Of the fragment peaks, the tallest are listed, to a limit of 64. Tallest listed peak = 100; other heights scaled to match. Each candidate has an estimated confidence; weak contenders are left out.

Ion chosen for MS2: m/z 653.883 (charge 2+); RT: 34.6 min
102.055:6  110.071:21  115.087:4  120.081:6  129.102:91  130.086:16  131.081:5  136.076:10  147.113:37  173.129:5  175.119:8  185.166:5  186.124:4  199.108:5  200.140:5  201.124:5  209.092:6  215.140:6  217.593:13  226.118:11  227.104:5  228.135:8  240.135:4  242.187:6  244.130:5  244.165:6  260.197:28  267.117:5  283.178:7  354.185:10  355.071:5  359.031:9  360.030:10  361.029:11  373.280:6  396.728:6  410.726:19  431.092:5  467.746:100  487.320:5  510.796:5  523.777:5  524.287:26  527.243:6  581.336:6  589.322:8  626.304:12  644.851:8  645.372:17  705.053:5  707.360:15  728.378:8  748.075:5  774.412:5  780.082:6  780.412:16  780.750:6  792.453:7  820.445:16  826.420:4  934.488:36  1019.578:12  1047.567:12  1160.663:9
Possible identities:
1. HRAAEAAINILK (confidence 90%)
Modified residues: none
Elemental formula: C57H99N19O16
Monoisotopic mass: 1305.7517 Da
Intensity explained: 64%
Bond coverage: 5 of 11
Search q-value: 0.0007
Protein match: Interferon-inducible double-stranded RNA-dependent protein kinase activator A (Prkra, Q9WTX2)
Location: 89-100
Species: Mus musculus
Observed mass: 1305.751 Da
Peak annotations:
- imm(E), 102.055
- imm(H), 110.071
- y1-H2O, 129.102
- y1-NH3, 130.086
- y1, 147.113
- int IN-CO, 200.140
- int IN, 228.135
- y2-H2O, 242.187
- y2, 260.197
- b7²⁺, 354.185
- y3, 373.280
- b8²⁺, 410.726
- b9²⁺, 467.746
- y4, 487.320
- b10²⁺, 524.287
- p-NH3²⁺, 645.372
- b7, 707.360
- b8, 820.445
- b9, 934.488
- a10, 1019.578
- b10, 1047.567
- b11, 1160.663

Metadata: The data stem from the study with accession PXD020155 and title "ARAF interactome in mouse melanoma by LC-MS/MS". The biological source of the sample is Mus musculus. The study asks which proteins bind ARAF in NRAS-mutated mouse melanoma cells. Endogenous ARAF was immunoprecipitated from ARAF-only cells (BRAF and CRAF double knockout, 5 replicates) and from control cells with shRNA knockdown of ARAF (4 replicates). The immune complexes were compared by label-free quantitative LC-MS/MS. Sample conditions: strain: NRAS-mutated mouse melanoma cells; material: cultured melanoma cells; medium: HAM F-12 with 10% fetal bovine serum; extract: anti-ARAF immunoprecipitation, on-bead tryptic digest. The digesting enzyme was trypsin. Instrument: Q Exactive HF-X; fragmentation: HCD.